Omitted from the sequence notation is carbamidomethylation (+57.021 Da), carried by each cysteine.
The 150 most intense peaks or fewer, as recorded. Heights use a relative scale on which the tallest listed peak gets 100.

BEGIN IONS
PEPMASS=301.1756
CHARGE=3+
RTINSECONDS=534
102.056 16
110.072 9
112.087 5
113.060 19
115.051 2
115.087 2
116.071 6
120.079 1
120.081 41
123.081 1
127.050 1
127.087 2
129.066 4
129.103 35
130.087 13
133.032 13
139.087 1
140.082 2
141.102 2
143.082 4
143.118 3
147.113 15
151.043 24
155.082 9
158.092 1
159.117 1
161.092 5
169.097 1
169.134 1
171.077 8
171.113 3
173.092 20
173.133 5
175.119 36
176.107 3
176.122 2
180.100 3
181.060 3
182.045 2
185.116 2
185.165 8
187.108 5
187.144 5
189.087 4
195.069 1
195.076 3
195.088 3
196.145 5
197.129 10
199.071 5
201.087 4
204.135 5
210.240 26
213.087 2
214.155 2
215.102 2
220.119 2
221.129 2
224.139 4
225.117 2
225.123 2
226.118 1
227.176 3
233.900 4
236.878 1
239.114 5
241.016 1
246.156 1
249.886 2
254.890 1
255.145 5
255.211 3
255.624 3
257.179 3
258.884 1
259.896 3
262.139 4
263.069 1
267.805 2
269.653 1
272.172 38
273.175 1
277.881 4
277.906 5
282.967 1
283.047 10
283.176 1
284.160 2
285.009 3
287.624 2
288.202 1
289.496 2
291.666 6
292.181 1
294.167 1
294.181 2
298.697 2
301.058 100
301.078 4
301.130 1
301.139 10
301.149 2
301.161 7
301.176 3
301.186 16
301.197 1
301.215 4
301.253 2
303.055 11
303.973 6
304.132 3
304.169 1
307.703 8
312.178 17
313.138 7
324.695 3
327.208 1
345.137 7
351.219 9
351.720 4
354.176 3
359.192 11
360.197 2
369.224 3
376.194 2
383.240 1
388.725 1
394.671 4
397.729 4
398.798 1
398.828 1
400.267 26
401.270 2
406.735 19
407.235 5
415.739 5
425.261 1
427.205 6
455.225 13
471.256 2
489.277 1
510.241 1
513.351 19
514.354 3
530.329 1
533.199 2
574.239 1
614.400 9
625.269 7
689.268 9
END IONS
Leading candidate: AESTIKPR - 0.99
PTMs: none
Precursor error: +2.3 ppm
Explained intensity: 26%
Backbone bonds with an ion: 7 of 7
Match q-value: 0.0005
From protein: MICOS complex subunit Mic25 (Chchd6, Q91VN4)
Residues whose order the peaks leave open: none
Explained peaks: imm E 102.056; imm R-NH3 112.087; y1-NH3 158.092; a2 173.092; y1 175.119; y1 isotope 176.122; b2 201.087; y2-NH3 255.145; y4^2 257.179; y2 272.172; y2 isotope 273.175; y5-H2O^2 298.697; prec^3 301.176; y5^2 307.703; y6^2 351.219; y6^2 isotope 351.720; y3-NH3 383.240; y3 400.267; y3 isotope 401.270; y7-H2O^2 406.735; y7-H2O^2 isotope 407.235; y7^2 415.739; y4 513.351; y4 isotope 514.354; y5 614.400

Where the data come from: Material from Mus musculus was analysed. Sample details: material: brain hemisphere dissociated cells; genotype: wild type (R6/2 littermate); treatment: UV cross-linked (254 nm); extract: oligo(dT) pull-down of RNA-bound peptides; method: Q Exactive HF, C18 nanoLC, DDA. Enzymatic digestion was performed using trypsin. Fragmentation = HCD.